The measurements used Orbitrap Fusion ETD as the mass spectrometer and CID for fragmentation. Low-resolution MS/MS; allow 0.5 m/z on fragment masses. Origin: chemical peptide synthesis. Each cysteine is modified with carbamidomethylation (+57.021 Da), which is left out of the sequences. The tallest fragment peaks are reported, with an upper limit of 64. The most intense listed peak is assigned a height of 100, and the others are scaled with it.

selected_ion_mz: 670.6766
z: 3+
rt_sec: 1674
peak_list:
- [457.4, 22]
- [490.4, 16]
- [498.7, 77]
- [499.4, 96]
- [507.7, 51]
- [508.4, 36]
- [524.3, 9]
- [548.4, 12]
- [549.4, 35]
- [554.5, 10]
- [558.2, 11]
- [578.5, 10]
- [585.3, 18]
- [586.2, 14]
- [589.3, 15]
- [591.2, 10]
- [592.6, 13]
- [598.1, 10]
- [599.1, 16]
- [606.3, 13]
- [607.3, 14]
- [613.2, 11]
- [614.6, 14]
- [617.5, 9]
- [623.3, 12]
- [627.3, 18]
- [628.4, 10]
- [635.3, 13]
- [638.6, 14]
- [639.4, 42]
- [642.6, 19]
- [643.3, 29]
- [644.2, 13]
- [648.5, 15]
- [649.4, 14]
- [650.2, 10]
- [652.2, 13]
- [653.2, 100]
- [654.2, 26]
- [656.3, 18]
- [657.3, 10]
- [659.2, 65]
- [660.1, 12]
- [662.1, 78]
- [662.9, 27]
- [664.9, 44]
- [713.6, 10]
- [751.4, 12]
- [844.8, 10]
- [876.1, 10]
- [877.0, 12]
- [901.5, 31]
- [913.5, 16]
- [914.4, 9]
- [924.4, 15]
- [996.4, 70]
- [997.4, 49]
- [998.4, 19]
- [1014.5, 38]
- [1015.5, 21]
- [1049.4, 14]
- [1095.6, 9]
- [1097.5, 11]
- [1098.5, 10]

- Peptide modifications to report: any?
  Negative.

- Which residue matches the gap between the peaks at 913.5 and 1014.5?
  Peak-to-peak difference 101.0; matches threonine (T), residue mass 101.0.

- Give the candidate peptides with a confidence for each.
  QTRLEGEVTPNSLSTSYK (confidence 0.99)

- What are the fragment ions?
  585.3,y5+
996.4,y9+
1097.5,y10+
549.4,y10++
599.1,y11++
499.4,b4+
913.5,b8+
457.4,b8++
1014.5,b9+
507.7,b9++
713.6,b13++
664.9,precursor-H2O+++
914.4,b8+ isotope
997.4,y9+ isotope
1015.5,b9+ isotope

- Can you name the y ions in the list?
  y5, y9, y10 and y11.

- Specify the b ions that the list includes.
  b4, b8, b9 and b13.

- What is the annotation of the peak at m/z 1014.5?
  The signal at m/z 1014.5 corresponds to b9+, namely the first 9 residues (QTRLEGEVT), charge 1+.